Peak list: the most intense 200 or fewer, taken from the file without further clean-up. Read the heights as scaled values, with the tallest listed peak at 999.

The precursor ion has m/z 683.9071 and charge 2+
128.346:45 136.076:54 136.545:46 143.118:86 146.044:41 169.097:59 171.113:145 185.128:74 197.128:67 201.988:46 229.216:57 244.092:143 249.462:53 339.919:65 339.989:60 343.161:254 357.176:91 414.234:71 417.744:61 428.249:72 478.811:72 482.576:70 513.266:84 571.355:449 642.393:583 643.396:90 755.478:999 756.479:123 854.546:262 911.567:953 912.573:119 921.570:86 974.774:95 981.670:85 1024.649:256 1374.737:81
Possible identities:
#1 VAGDLGVIAPVSLR: 99%
Modified residues: none; Formula: C61H107N17O18; Precursor mass error: +1.2 ppm; Share of listed intensity explained: 81%; Cleavages seen: 7 of 13; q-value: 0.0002; Protein: Diaminopimelate decarboxylase (lysA, A0A2K8U327); Taxon: Candidatus Thiodictyon
Annotation:
a2: 143.118
int. AP: 169.097
b2: 171.113
int. IA: 185.128
int. PV: 197.128
int. AGD: 244.092
b4: 343.161
int. AGDL: 357.176
b6: 513.266
y5: 571.355
y6: 642.393
y6+i: 643.396
y7: 755.478
y7+i: 756.479
y8: 854.546
y9: 911.567
y9+i: 912.573
y10: 1024.649

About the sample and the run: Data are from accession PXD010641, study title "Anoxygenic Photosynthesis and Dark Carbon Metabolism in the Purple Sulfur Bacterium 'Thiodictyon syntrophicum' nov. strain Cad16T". This one is from Candidatus Thiodictyon syntrophicum str. Cad16. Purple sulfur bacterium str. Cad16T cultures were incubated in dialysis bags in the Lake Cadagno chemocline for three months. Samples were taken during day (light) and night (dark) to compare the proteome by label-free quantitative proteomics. Sample details: strain: Cad16T; genome: GCA_002813775.1; material: cells from in situ dialysis bag culture; medium: autotrophic Pfennig's medium II; setting: Lake Cadagno chemocline, in situ. The sample was digested using trypsin. Data were collected with HCD fragmentation on Q Exactive.